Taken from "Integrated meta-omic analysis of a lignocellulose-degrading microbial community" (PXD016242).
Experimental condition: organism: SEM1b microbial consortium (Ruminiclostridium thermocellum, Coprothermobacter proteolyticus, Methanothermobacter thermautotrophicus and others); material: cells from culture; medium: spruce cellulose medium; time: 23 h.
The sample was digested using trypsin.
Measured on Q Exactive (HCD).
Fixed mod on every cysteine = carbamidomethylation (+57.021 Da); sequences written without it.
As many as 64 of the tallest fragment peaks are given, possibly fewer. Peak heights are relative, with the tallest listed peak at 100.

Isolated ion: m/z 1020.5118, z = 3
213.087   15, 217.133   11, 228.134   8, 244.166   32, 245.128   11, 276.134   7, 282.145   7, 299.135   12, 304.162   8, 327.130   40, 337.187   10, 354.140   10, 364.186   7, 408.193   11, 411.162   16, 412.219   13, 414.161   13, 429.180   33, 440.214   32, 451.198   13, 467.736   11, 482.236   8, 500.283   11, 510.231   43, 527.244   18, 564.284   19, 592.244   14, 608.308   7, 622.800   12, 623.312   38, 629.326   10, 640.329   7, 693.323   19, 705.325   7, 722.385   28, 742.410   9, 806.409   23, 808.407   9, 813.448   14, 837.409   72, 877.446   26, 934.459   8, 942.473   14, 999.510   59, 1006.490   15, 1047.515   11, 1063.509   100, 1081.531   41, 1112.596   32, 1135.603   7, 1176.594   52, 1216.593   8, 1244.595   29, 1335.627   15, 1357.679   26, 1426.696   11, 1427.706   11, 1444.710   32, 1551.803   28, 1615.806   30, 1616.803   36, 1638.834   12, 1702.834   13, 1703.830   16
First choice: SEHGVIVDPFYLSPENLIGDALELM(+15.99)ER [very high]
PTMs: oxidation on M25
Precursor mass error: +5.8 ppm
Share of listed intensity explained: 58%
Source protein: Inosine-5'-monophosphate dehydrogenase (guaB, F4LRW9)
Protein positions: 89-115
Organism: Tepidanaerobacter acetatoxydans
Precursor neutral mass: 3058.514 Da
Peak identities:
213.087   15 internal DP, 217.133   11 internal PF-CO, 228.134   8 internal NL, 244.166   32 ?, 245.128   11 internal PF, 276.134   7 ?, 282.145   7 ?, 299.135   12 ?, 304.162   8 y2, 327.130   40 ?, 337.187   10 ?, 354.140   10 b3, 364.186   7 internal YLS, 408.193   11 internal PFY, 411.162   16 b4, 412.219   13 ?, 414.161   13 ?, 429.180   33 ?, 440.214   32 ?, 451.198   13 y3, 467.736   11 b9 2+, 482.236   8 a5, 500.283   11 y4-CH4SO, 510.231   43 b5, 527.244   18 ?, 564.284   19 y4, 592.244   14 ?, 608.308   7 internal PFYLS, 622.800   12 b11 2+, 623.312   38 b6, 629.326   10 y11-H2O 2+, 640.329   7 ?, 693.323   19 y5, 705.325   7 ?, 722.385   28 b7, 742.410   9 y6-CH4SO, 806.409   23 y6, 808.407   9 y14 2+, 813.448   14 y7-CH4SO, 837.409   72 b8, 877.446   26 y7, 934.459   8 b9, 942.473   14 ?, 999.510   59 ?, 1006.490   15 ?, 1047.515   11 ?, 1063.509   100 ?, 1081.531   41 b10, 1112.596   32 ?, 1135.603   7 ?, 1176.594   52 ?, 1216.593   8 a11, 1244.595   29 b11, 1335.627   15 ?, 1357.679   26 b12, 1426.696   11 b13-H2O, 1427.706   11 b13-H2O M+1, 1444.710   32 b13, 1551.803   28 y14-CH4SO, 1615.806   30 y14, 1616.803   36 y14 M+1, 1638.834   12 y15-CH4SO, 1702.834   13 y15, 1703.830   16 y15 M+1